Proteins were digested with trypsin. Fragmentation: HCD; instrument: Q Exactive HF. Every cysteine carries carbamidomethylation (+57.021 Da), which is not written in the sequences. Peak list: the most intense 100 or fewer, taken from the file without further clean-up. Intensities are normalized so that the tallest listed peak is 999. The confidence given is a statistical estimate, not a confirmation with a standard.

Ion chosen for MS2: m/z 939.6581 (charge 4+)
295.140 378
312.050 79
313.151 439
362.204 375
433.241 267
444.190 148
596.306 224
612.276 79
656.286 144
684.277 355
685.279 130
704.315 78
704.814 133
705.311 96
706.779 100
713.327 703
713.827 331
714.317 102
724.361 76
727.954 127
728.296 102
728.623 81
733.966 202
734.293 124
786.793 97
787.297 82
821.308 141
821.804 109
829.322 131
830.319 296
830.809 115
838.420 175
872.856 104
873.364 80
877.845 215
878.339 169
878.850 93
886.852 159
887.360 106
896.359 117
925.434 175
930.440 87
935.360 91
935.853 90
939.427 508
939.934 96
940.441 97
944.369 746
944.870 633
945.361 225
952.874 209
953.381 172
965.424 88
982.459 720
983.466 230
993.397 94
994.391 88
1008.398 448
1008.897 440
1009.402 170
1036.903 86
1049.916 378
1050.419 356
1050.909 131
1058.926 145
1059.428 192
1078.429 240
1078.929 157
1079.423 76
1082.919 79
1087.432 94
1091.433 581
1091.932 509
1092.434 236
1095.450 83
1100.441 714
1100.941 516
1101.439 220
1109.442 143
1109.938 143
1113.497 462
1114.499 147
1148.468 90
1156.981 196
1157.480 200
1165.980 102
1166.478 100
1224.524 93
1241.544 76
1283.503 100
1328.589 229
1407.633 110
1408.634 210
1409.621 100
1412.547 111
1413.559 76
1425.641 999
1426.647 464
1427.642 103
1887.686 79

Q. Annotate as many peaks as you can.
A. 295.140 = internal PSQ-H2O, 313.151 = internal PSQ, 362.204 = y3, 433.241 = y4, 444.190 = internal PSQM, 596.306 = y5, 612.276 = y11-H2O(2+), 656.286 = y12-NH3(2+), 684.277 = b6, 685.279 = b6 13C, 704.315 = y13-H2O(2+), 704.814 = y13-NH3(2+), 705.311 = y13-NH3(2+) 13C, 706.779 = b12(2+), 713.327 = y13(2+), 713.827 = y13(2+) 13C, 724.361 = y6, 786.793 = b13(2+), 787.297 = b13(2+) 13C, 821.308 = b14-H2O(2+), 821.804 = b14-H2O(2+) 13C, 830.319 = b14(2+), 877.845 = b15-H2O(2+), 878.339 = b15-H2O(2+) 13C, 886.852 = b15(2+), 887.360 = b15(2+) 13C, 896.359 = b8, 925.434 = y8, 935.360 = b16-H2O(2+), 944.369 = b16(2+), 944.870 = b16(2+) 13C, 965.424 = y9-NH3, 982.459 = y9, 983.466 = y9 13C, 1008.398 = b17(2+), 1008.897 = b17(2+) 13C, 1009.402 = b17(2+) 13C2, 1049.916 = b18-H2O(2+), 1050.419 = b18-H2O(2+) 13C, 1058.926 = b18(2+), 1059.428 = b18(2+) 13C, 1100.441 = b19-H2O(2+), 1100.941 = b19-H2O(2+) 13C, 1101.439 = b19-H2O(2+) 13C2, 1109.442 = b19(2+), 1109.938 = b19(2+) 13C, 1113.497 = y10, 1114.499 = y10 13C, 1156.981 = b20-H2O(2+), 1157.480 = b20-H2O(2+) 13C, 1165.980 = b20(2+), 1166.478 = b20(2+) 13C, 1224.524 = y11-NH3, 1241.544 = y11, 1283.503 = b11, 1328.589 = y12, 1407.633 = y13-H2O, 1408.634 = y13-NH3, 1412.547 = b12, 1413.559 = b12 13C, 1425.641 = y13, 1426.647 = y13 13C, 1427.642 = y13 13C2

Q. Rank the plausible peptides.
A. MVDSNHPDYSHECSIDQTTIPSQMGSNQYASQK (99%)

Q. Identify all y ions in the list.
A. y3, y4, y5, y6, y8, y9, y10, y11, y12 and y13.

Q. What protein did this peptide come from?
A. Protein unc-87 (unc-87, P37806, Caenorhabditis elegans), residues 412 to 444.

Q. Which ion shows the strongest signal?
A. m/z 1425.641 = y13; the last 13 residues (PSQMGSNQYASQK), charge 1+.